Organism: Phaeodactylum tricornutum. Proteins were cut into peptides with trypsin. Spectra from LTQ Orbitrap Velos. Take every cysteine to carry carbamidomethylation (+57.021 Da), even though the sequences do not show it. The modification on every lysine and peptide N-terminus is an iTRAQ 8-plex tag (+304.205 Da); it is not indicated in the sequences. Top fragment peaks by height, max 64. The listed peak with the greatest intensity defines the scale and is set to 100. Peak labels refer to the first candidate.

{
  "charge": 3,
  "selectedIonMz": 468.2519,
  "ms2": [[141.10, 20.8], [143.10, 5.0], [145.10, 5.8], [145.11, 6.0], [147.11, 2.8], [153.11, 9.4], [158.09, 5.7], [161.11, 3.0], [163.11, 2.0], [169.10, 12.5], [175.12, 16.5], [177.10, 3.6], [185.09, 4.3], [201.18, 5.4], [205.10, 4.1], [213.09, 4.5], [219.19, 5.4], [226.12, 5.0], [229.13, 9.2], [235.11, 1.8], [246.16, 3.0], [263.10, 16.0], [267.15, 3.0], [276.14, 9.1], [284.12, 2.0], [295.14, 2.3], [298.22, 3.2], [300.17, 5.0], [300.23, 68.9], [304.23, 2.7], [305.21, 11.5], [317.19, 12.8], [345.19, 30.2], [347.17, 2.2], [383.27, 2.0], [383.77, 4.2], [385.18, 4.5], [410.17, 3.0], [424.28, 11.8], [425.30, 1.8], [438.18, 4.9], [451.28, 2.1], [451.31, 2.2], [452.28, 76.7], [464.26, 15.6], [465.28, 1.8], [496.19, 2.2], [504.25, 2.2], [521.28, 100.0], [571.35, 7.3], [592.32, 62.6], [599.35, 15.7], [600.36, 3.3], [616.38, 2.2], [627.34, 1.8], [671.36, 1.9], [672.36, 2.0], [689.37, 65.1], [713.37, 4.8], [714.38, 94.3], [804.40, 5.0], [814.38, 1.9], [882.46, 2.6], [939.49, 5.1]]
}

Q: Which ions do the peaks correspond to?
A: 521.28: y5, 714.38: b3, 452.28: b1, 689.37: y7, 592.32: y6, 345.19: y7 2+, 141.10: int(PA-CO), 175.12: y1, 263.10: int(FD), 599.35: b2, 464.26: y4, 317.19: y3, 169.10: int(PA), 424.28: a1, 305.21: whole tag, 229.13: y2-NH3, 276.14: int(AGF), 571.35: a2, 158.09: y1-NH3, 939.49: b6, 804.40: y8, 226.12: int(PAG), 300.17: y3-NH3, 213.09: int(DP), 185.09: int(DP-CO), 205.10: int(GF), 177.10: int(GF-CO), 246.16: y2, 882.46: b5, 347.17: int(AGFA), 504.25: y5-NH3, 284.12: int(DPA), 235.11: int(FD-CO)

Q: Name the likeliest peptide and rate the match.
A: {"FFDPAGFAAR": "99%"}

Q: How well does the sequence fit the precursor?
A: Using the theoretical m/z of 468.2522, one obtains an error of -0.7 ppm.

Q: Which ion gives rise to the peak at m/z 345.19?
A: m/z 345.19, ion y7 2+, the last 7 residues (PAGFAAR), charge 2+.

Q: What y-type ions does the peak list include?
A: y1, y2, y3, y4, y5, y6, y7 and y8.

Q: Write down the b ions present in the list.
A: b1, b2, b3, b5 and b6.